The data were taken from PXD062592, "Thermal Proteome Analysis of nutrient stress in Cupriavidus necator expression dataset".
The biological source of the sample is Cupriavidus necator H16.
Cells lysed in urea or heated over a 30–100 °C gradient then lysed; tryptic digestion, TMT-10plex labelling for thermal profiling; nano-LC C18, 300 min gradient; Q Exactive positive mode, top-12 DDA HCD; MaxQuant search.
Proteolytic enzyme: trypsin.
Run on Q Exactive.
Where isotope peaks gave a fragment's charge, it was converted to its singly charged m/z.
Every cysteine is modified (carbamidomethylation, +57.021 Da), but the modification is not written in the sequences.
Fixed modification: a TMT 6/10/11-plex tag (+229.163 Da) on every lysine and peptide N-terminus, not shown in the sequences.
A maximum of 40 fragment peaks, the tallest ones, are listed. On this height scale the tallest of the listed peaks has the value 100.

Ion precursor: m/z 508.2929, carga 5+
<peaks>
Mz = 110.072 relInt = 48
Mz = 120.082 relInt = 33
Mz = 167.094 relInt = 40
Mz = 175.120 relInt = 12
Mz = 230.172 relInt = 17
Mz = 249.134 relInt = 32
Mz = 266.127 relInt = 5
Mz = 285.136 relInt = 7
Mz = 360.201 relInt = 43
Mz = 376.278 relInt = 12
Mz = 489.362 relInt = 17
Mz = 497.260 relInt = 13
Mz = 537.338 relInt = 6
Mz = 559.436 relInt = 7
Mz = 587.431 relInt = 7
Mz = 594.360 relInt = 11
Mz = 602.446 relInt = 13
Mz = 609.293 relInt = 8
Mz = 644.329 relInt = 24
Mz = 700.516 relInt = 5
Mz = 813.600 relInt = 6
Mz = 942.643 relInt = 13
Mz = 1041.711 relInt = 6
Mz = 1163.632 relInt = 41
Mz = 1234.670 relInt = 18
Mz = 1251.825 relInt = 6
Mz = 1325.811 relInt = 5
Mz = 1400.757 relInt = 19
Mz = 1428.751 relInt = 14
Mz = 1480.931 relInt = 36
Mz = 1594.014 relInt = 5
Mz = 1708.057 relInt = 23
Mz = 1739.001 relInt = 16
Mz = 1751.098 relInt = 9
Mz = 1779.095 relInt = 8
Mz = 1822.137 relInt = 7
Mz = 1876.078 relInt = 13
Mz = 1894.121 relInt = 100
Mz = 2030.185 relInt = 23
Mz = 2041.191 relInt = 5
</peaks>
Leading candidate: KIIEVARPDLNADFHGQR (confidence 0.99)
Mods: only the fixed ones | Formula: C107[13C]8H187N31[15N]2O31 | Mass error: +0.1 ppm | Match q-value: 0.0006 | Taxon: Cupriavidus necator | Order taken from the database: A6-D9, G16-Q17
Peak assignments:
mz,ion
175.120,y1
360.201,y3
497.260,y4
249.134,y4(2+)
644.329,y5
587.431,b1
700.516,b2
813.600,b3
942.643,b4
1041.711,b5
1480.931,b9
1594.014,b10
1708.057,b11
1779.095,b12
1894.121,b13
2041.191,b14
1251.825,b7-NH3
559.436,a1
1751.098,a12
285.136,internal FH
110.072,imm. H
120.082,imm. F
230.172,whole tag